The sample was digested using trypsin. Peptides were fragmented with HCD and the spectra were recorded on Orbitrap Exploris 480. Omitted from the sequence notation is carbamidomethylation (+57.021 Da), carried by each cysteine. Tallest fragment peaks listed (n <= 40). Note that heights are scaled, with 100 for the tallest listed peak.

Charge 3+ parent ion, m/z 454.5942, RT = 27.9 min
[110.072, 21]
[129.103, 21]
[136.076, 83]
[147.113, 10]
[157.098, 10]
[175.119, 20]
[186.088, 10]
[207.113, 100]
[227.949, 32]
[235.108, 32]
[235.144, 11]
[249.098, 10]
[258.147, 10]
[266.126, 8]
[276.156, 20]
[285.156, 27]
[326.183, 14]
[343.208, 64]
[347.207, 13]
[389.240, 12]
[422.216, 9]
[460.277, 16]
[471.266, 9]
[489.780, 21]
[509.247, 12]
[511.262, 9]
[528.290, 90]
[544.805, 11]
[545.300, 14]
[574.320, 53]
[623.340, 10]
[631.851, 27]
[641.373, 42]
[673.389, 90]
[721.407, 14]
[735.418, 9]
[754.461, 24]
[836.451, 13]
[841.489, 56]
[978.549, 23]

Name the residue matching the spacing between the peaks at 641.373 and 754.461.
Between the peaks lies a gap of 113.088, matching leucine or isoleucine (L/I), for which the residue mass is 113.084.

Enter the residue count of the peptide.
It has 13 residues.

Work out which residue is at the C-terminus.
It is arginine (R).

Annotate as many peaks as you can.
175.12 y1 +R, 343.21 y3 +PA, 471.27 y4 +Q, 528.29 y5 +G, 641.37 y6 +L, 754.46 y7 +L, 841.49 y8 +S, 978.55 y9 +H, 489.78 y9^2+, 631.85 y12^2+ +GVQ, 157.10 b2 +VG, 721.41 b7, 326.18 y3-17, 511.26 y5-17, 544.81 y10-18^2+, 545.30 y10-17^2+, 623.34 y12-17^2+, 129.10 a2, 186.09 int GQ, 266.13 int QH, 285.16 int GVQ, 422.22 int GVQH, 110.07 immonium H

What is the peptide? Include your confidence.
VGVQHSLLGQPAR
Chance of being right: 0.99